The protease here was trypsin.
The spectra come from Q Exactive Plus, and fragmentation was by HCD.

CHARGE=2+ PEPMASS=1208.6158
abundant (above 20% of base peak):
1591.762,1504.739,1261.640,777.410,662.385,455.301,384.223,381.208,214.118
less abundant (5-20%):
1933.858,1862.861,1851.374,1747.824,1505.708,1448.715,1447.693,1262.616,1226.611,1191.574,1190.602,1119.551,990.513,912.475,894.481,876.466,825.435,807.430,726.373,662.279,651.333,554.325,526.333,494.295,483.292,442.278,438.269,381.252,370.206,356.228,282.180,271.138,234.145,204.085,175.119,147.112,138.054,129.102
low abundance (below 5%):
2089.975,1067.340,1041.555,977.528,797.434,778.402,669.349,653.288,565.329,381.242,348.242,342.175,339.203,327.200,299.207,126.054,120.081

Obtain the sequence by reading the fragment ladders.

The precursor ion at m/z 1208.6158 carries charge 2+, so its neutral mass is 2415.217 Da.

y series, read from the C-terminus, beginning at water plus a proton (19.018):
y1 147.112: +128.094 = K
y2 234.145: +87.033 = S
y3 381.208: +147.063 = F
y4 494.295: +113.087 = L/I
y5 565.329: +71.034 = A
y6 662.385: +97.056 = P
y7 777.410: +115.025 = D
y8 876.466: +99.056 = V
y9 990.513: +114.047 = N
y10 1119.551: +129.038 = E
y11 1190.602: +71.051 = A
y12 1261.640: +71.038 = A
y14 1504.739: +243.099 = maybe D + Q, or E + N, or G + W; order not shown
y15 1591.762: +87.023 = S
y? 1862.861: +271.099 = unidentified residues
y? 2089.975: +227.114 = maybe L/I + N, or Q + V; order not shown
Last y -> MH+ (whole peptide): 326.25 = unidentified residues

Reading from the N-terminal end, the b series starts at a proton (1.007):
b? 214.118: +213.111 = maybe G + R, or N + V; order not shown
b? 327.200: +113.082 = L/I
b? 384.223: +57.023 = G
b? 483.292: +99.069 = V
b? 554.325: +71.033 = A
b? 669.349: +115.024 = D
b? 726.373: +57.024 = G
b? 825.435: +99.062 = V
b? 912.475: +87.040 = S
b? 1226.611: +314.136 = maybe Q + W; order not shown

Result: (213.111 Da)LGVADGVS(243.099 Da)AAENVDPALFSK, incomplete where a mass is shown. Mass does not tell L from I, so L stands for either.

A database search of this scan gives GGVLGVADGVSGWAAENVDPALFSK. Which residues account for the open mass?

Gap 213.111 -> GGV (213.111)
Gap 243.099 -> GW (243.101)
Whole peptide: calculated 2415.207 Da, measured 2415.217.

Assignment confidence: 99%
Peak annotations:
- 120.081: imm(F)
- 129.102: y(1)-H2O
- 147.112: y(1)
- 214.118: b(3)
- 234.145: y(2)
- 282.180: internal PAL
- 299.207: a(4)
- 327.200: b(4)
- 356.228: a(5)
- 381.208: y(3)
- 384.223: b(5)
- 483.292: b(6)
- 494.295: y(4)
- 526.333: a(7)
- 554.325: b(7)
- 565.329: y(5)
- 651.333: b(8)-H2O
- 662.385: y(6)
- 669.349: b(8)
- 726.373: b(9)
- 777.410: y(7)
- 807.430: b(10)-H2O
- 825.435: b(10)
- 876.466: y(8)
- 894.481: b(11)-H2O
- 912.475: b(11)
- 990.513: y(9)
- 1119.551: y(10)
- 1190.602: y(11)
- 1226.611: b(14)
- 1261.640: y(12)
- 1447.693: y(13)
- 1504.739: y(14)
- 1591.762: y(15)
- 1747.824: y(17)
- 1862.861: y(18)
- 2089.975: y(21)